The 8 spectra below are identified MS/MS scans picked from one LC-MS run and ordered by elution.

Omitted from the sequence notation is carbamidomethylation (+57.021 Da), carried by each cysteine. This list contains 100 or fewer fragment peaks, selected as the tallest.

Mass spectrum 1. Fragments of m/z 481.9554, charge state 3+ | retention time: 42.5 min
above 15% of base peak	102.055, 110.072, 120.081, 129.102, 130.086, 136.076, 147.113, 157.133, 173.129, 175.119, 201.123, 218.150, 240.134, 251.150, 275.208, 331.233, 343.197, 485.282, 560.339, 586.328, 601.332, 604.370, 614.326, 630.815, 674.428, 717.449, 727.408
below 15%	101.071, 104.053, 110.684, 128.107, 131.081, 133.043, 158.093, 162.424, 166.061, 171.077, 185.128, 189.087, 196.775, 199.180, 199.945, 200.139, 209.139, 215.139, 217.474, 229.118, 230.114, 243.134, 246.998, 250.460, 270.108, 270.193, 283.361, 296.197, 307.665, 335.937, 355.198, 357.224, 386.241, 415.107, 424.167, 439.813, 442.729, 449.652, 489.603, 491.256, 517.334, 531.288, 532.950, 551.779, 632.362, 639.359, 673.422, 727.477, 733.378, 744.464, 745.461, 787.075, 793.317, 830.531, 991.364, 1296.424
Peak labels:
y1 +K	147.113
y2 +K	275.208
y4 +LE	517.334
y5 +S	604.370
y6 +L	717.449
y7 +L	830.531
b2 +RI	270.193
b3 +S	357.224
b4 +Q	485.282
b5 +E	614.326
b5^2	307.665
b6 +L	727.408
y1-H2O	129.102
y1-NH3	130.086
y3-H2O	386.241
a5	586.328
Q immonium	101.071
E immonium	102.055
ID: RISQELLSLEKK (confidence 99%)
Formula: C63H114N18O20

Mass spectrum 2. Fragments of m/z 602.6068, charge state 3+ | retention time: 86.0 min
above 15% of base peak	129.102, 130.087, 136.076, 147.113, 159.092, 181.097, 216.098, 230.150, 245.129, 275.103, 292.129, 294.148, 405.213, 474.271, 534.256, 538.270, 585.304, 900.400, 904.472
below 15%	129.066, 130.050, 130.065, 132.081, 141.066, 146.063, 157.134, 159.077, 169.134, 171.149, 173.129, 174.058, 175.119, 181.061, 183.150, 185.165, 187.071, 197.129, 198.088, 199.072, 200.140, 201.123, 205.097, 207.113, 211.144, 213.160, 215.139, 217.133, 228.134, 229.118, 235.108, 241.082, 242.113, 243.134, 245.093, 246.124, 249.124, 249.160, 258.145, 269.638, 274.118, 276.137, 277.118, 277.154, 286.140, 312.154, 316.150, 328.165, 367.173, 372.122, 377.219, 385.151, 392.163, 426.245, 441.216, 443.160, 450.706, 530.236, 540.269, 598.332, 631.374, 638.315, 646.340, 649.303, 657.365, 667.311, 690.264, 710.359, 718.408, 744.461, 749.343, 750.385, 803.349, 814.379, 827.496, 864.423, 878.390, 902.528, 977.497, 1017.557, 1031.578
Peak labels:
y1 +K	147.113
y2 +M[Oxidation]	294.148
y3 +F	441.216
y4 +P	538.270
y4^2	269.638
y5 +E	667.311
y6 +F	814.379
b2 +YQ	292.129
b3 +L	405.213
b4 +E	534.256
b6 +SQ	749.343
b7 +E	878.390
y1-H2O	129.102
y1-NH3	130.087
y2-CH4SO	230.150
y2-H2O	276.137
y2-NH3	277.118
y4-CH4SO	474.271
y5-H2O	649.303
y6-CH4SO	750.385
y7-CH4SO	864.423
b2-H2O	274.118
b2-NH3	275.103
a3	377.219
int(PFM[Oxidation])	392.163
Y immonium	136.076
ID: YQLESQENFEPFM[Oxidation]K (confidence 99%)
Formula: C81H116N18O27S
Apparently also in the isolation window: ADVVESWIGEKENSLK (3+), giving b2 187.071, b3 286.140, y6 718.408, y8 904.472, y9 1017.557

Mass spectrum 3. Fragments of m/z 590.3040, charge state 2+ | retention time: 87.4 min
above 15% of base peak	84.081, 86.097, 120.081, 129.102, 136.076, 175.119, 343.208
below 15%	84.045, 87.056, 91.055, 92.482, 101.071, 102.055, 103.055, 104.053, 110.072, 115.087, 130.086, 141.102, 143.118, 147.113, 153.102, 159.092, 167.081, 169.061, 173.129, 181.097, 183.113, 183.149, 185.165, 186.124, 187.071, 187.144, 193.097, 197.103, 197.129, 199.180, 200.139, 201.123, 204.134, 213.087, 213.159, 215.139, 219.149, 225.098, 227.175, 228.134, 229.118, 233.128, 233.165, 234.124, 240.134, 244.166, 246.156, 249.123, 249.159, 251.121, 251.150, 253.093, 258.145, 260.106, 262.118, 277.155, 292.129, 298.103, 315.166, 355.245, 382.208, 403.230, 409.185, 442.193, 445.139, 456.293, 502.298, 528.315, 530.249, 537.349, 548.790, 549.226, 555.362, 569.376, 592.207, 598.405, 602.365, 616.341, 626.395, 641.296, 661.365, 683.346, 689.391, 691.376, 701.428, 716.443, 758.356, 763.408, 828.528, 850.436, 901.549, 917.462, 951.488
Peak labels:
y1 +R	175.119
y3 +LD	403.230
y4 +V	502.298
y5 +N	616.341
y6 +F	763.408
y6^2	382.208
y7 +S	850.436
y8 +T	951.488
b2 +LD	229.118
a2	201.123
L/I immonium	86.097
N immonium	87.056
F immonium	120.081
ID: LDTSFNVLDR (confidence 95%)
Formula: C51H82N14O18
Protein's organism: Dicentrarchus labrax

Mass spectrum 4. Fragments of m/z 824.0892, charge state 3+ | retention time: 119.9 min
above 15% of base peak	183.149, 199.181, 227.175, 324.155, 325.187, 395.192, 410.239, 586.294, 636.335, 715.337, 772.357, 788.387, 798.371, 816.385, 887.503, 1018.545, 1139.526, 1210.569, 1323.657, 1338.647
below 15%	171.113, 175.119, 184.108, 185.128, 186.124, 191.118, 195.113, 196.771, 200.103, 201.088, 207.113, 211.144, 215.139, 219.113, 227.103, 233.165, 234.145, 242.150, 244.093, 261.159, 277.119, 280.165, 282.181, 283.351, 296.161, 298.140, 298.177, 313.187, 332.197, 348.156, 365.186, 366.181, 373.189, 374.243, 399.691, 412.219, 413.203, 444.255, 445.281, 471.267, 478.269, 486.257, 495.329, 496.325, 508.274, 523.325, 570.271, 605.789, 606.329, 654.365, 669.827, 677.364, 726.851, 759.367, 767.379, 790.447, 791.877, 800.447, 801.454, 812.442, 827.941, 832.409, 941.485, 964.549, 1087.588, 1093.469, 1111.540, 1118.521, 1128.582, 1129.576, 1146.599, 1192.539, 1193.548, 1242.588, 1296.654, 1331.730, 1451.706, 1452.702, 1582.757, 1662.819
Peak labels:
y4	496.325
y7 +MGQ	812.442
y8 +E	941.485
y12	1338.647
y12^2	669.827
y13 +N	1452.702
y13^2	726.851
y15 +PL	1662.819
b2 +II	227.175
b3 +F	374.243
b4 +A	445.281
b9	1018.545
a2	199.181
ID: IIFAFESPLNPGNEEMGQHLVK (confidence 90%)
Formula: C112H172N28O33S
Protein's organism: Dicentrarchus labrax

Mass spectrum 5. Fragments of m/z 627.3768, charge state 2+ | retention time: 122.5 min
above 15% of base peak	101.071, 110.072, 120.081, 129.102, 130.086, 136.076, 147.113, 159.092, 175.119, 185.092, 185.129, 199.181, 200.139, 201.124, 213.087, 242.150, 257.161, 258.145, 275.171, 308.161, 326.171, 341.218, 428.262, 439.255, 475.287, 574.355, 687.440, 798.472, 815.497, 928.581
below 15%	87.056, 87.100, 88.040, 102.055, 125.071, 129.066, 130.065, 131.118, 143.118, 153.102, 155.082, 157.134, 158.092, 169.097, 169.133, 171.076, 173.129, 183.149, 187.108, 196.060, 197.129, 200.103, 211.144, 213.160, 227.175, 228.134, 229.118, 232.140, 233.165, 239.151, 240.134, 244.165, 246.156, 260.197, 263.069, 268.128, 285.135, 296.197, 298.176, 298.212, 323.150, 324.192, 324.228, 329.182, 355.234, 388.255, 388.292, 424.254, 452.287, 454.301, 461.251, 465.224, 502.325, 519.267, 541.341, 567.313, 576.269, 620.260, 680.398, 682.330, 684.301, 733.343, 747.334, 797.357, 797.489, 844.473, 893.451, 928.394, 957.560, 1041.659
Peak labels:
y1 +K	147.113
y2 +Q	275.171
y3 +L	388.255
y4 +S	475.287
y5 +V	574.355
y6 +L	687.440
y7 +Q	815.497
y8 +L	928.581
y9 +L	1041.659
b2 +DP	213.087
b3 +L	326.171
b4 +L	439.255
b5 +Q	567.313
b6 +L	680.398
y1-H2O	129.102
y1-NH3	130.086
y2-H2O	257.161
y2-NH3	258.145
y7-H2O	797.489
y7-NH3	798.472
b3-H2O	308.161
a1	88.040
a2	185.092
a3	298.176
int(PLL)	324.228
int(SLQ)	329.182
int(QLV)	341.218
int(LLQ)	355.234
int(PLLQ)	452.287
int(LQLV)	454.301
Q immonium	101.071
ID: DPLLQLVSLQK (confidence 99%)
Formula: C57H100N14O17

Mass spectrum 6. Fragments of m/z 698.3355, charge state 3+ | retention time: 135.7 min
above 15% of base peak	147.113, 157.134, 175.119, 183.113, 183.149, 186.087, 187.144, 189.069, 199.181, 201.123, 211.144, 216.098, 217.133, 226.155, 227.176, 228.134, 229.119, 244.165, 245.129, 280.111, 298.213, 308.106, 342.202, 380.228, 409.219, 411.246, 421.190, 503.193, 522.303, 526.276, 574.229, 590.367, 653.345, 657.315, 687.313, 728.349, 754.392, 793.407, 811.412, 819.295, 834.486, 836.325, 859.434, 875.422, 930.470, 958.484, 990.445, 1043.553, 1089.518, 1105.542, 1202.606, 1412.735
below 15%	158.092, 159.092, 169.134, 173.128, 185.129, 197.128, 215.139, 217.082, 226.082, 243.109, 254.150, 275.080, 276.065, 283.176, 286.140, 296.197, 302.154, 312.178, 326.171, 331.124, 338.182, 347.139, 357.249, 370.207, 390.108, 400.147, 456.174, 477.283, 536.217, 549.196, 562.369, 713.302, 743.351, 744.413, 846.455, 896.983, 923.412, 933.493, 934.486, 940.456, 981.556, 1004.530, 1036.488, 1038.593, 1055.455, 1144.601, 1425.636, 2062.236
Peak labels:
y1 +K	147.113
y2 +P	244.165
y3 +L	357.249
y6 +CNL	744.413
y7 +D	859.434
y8 +A	930.470
y9 +L	1043.553
y10 +T	1144.601
b2 +CF	308.106
b3 +L	421.190
b4 +D	536.217
b7 +GNE	836.325
y2-H2O	226.155
y17-NH3^2	958.484
b7-NH3	819.295
a2	280.111
int(LDG)	286.140
int(DCN)	390.108
int(DCNL)	503.193
ID: CFLDGNELTLADCNLLPK (confidence 90%)
Formula: C90H145N23O30S2
Protein's organism: Dicentrarchus labrax
Apparently also in the isolation window: MGIPGPKPIPFFGTMLAYR (3+), giving y1 175.119, b2 189.069, b3 302.154, y2 338.182, y3 409.219, y4 522.303, y5 653.345, y6 754.392, y7 811.412, y9 1105.542, y10 1202.606, y12 1412.735

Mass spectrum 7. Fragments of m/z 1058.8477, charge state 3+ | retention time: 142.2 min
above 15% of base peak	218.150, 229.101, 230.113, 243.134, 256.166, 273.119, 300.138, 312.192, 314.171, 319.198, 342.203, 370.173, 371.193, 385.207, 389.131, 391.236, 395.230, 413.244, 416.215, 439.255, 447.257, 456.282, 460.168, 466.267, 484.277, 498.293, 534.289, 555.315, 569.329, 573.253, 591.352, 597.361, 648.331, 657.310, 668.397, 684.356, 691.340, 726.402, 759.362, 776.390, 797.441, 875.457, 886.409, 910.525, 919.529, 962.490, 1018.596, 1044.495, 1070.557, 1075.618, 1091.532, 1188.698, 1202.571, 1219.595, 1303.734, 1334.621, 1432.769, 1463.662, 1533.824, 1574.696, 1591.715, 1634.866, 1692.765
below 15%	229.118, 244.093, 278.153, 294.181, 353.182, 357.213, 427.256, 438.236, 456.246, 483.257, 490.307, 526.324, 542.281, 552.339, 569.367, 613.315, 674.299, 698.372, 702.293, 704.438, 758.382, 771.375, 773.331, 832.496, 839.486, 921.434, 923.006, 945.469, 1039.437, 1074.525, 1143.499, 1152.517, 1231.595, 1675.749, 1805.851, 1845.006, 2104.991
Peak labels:
y2 +AK	218.150
y3 +T	319.198
y4 +Q	447.257
y5 +S	534.289
y6 +N	648.331
y7 +Q	776.390
y8 +V	875.457
y8^2	438.236
y9 +S	962.490
y10 +E	1091.532
y11 +Q	1219.595
y12 +D	1334.621
y13 +E	1463.662
y14 +Q	1591.715
y15 +T	1692.765
y16 +L	1805.851
y19 +PMA	2104.991
b3 +AAL	256.166
b4 +E	385.207
b5 +V	484.277
b6 +L	597.361
b7 +A	668.397
b8 +E	797.441
b9 +L	910.525
b10 +C	1070.557
y7-H2O	758.382
y7-NH3	759.362
y9-NH3	945.469
y11-NH3	1202.571
y14-NH3	1574.696
y15-NH3	1675.749
b5-H2O	466.267
a4	357.213
a5	456.282
a6	569.367
int(PM)	229.101
int(EV)	229.118
int(TQ)	230.113
int(LE)	243.134
int(DQ)	244.093
int(PMA)	300.138
int(ALE)	314.171
int(LEV)	342.203
int(CPM)	389.131
int(LAEL)	427.256
int(CPMA)	460.168
ID: AALEVLAELCPMALTQEDQESVQNSQTAK (confidence 99%)
Formula: C132H220N36O50S2

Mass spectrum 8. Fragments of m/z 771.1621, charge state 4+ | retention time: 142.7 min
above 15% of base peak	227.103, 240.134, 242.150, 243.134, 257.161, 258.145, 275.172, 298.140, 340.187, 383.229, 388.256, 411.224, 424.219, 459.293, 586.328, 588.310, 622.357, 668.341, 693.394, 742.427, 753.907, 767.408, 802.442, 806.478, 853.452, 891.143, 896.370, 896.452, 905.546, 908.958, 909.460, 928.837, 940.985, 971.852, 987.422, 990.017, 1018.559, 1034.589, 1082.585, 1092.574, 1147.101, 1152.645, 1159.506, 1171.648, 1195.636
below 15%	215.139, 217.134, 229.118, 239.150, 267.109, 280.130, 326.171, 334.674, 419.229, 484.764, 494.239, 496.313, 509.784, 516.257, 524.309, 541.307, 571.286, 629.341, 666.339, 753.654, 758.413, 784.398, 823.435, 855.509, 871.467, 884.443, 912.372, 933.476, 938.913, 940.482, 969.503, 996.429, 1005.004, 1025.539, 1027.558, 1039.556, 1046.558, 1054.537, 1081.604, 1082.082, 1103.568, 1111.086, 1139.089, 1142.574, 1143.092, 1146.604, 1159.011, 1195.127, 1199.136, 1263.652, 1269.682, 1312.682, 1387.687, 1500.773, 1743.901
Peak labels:
y2 +QK	275.172
y3 +I	388.256
y4 +A	459.293
y5 +Y	622.357
y6 +A	693.394
y7 +L	806.478
y8 +V	905.546
y9 +E	1034.589
y10 +H	1171.648
y10^2	586.328
y14^2	758.413
y17^2 +GDE	908.958
y23^3	853.452
y24^3 +L	891.143
y25^3 +L	928.837
y26^3 +E	971.852
b3 +APE	298.140
b4 +L	411.224
b5 +L	524.309
b9	1039.556
b10 +L	1152.645
b22^2	1195.127
y2-H2O	257.161
y2-NH3	258.145
b3-H2O	280.130
a4	383.229
a5	496.313
int(PDL)	326.171
int(PEL)	340.187
int(LAYA)	419.229
int(FRPD)	516.257
y17^2 iso1	909.460
b22^2 iso1	1195.636
ID: APELLFRPDLIGDESSGIHEVLAYAIQK (confidence 99%)
Formula: C140H221N35O43

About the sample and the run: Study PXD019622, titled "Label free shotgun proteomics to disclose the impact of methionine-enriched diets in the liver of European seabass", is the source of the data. The sample was prepared from Dicentrarchus labrax. European seabass juveniles were fed plant-based diets with four dietary methionine levels (0.77%, 1%, 1.36% and 1.66% w/w; 1% is the reference diet) for 85 days in triplicate tanks. Liver proteomes of three fish per tank (nine per diet) were compared by label-free shotgun proteomics to assess the hepatic response to methionine supplementation. Sample conditions: material: liver; time: 85 days of feeding. The protease here was trypsin. Recorded on Q Exactive.